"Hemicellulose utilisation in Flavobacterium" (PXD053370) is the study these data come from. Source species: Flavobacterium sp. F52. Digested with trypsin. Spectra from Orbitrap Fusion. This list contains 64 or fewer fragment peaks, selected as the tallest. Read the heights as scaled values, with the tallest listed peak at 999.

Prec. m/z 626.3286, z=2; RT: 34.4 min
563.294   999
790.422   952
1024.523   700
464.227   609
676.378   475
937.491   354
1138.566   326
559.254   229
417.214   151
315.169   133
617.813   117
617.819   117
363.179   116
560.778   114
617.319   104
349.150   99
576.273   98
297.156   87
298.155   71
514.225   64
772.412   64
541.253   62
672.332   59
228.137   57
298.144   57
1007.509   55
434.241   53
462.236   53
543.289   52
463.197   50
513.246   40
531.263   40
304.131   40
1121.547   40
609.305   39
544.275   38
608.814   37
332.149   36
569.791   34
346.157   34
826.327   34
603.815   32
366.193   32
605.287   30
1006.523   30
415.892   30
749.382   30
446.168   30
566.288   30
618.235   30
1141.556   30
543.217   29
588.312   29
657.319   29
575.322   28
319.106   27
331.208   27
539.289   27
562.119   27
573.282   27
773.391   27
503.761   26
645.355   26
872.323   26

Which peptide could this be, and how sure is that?
* INSFNLVTGMR | 0.99

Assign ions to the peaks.
363.18	y3
464.23	y4
563.29	y5
676.38	y6
790.42	y7
937.49	y8
1024.52	y9
1138.57	y10
569.79	y10²⁺
228.14	b2
315.17	b3
462.24	b4
576.27	b5
346.16	y3-NH3
772.41	y7-H2O
773.39	y7-NH3
1006.52	y9-H2O
1007.51	y9-NH3
503.76	y9-H2O²⁺
1121.55	y10-NH3
560.78	y10-H2O²⁺
297.16	b3-H2O
298.14	b3-NH3
559.25	b5-NH3
672.33	b6-NH3
434.24	a4
617.32	p-H2O²⁺
617.81	p-NH3²⁺
349.15	internal NSF
617.82	p-H2O²⁺ M+1

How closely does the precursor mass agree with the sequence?
With a calculated m/z of 626.3293, the error comes to -1.2 ppm.

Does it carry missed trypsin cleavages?
None were missed.